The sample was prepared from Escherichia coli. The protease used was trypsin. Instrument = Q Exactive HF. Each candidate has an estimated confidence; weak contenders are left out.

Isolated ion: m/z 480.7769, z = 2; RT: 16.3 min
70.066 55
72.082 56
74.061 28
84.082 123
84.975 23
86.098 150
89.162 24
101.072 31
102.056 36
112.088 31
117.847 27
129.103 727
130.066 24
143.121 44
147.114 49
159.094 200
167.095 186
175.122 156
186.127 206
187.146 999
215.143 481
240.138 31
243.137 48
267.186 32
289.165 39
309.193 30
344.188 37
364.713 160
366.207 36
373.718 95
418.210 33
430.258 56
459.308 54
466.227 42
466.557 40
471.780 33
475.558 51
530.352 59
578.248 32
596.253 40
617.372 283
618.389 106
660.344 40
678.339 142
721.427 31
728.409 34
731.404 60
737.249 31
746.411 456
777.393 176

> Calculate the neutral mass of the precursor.
With 1.00728 as the proton mass, (m/z − 1.00728) × 2 = 959.539 Da.

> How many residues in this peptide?
Its length is 9 residues.

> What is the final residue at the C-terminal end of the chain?
R = arginine.

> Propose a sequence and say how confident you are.
  TLESAGVKR (99%)

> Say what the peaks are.
imm V: 72.082
a1: 74.061
imm K-NH3: 84.082
imm L/I: 86.098
imm E: 102.056
imm R-NH3: 112.088
y1: 175.122
a2: 187.146
b2: 215.143
int. LE: 243.137
y6++: 309.193
b3: 344.188
y7-H2O++: 364.713
y7++: 373.718
y8++: 430.258
y4: 459.308
precursor-H2O++: 471.780
y5: 530.352
y6: 617.372
y7-H2O: 728.409
y7: 746.411

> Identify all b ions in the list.
b2 and b3.

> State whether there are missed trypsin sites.
Cleavage was missed after K8, for a total of 1.